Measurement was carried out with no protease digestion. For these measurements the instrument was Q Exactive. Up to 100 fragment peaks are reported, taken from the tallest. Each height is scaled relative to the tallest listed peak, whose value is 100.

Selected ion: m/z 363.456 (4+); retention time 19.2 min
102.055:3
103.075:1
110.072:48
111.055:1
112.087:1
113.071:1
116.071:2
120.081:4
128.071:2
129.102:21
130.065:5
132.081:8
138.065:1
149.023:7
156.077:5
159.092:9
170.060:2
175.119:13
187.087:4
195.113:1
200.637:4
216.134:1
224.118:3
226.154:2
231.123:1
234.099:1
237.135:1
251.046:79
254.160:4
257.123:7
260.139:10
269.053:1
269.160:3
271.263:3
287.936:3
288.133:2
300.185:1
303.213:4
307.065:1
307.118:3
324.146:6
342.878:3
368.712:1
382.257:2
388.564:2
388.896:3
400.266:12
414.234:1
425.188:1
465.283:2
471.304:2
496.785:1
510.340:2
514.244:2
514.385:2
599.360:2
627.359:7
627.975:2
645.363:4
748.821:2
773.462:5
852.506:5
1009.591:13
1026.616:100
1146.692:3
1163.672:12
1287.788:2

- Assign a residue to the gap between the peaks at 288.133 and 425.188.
  Taking the difference yields 137.055, in agreement with histidine (H), residue mass 137.059.

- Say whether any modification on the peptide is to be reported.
  Nope.

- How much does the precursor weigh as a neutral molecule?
  Neutral mass = 4 × (m/z − 1.00728) = 1449.795 Da.

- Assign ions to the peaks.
  m/z 175.12: y1 +R
m/z 303.21: y2 +K
m/z 400.27: y3 +P
m/z 200.64: y3^2
m/z 471.30: y4 +A
m/z 645.36: y6 +SS
m/z 773.46: y7 +K
m/z 465.28: y8^2 +R
m/z 1026.62: y9 +P
m/z 342.88: y9^3
m/z 1163.67: y10 +H
m/z 388.56: y10^3
m/z 288.13: b2 +TW
m/z 425.19: b3 +H
m/z 382.26: y3-H2O
m/z 627.36: y6-H2O
m/z 1009.59: y9-NH3
m/z 260.14: a2
m/z 216.13: KS internal
m/z 226.15: PK internal
m/z 254.16: PR internal
m/z 324.15: WH internal
m/z 110.07: imm(H)
m/z 112.09: imm(R-NH3)
m/z 159.09: imm(W)

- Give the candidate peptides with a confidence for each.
  TWHPRKSSAPKR (prob. 99%)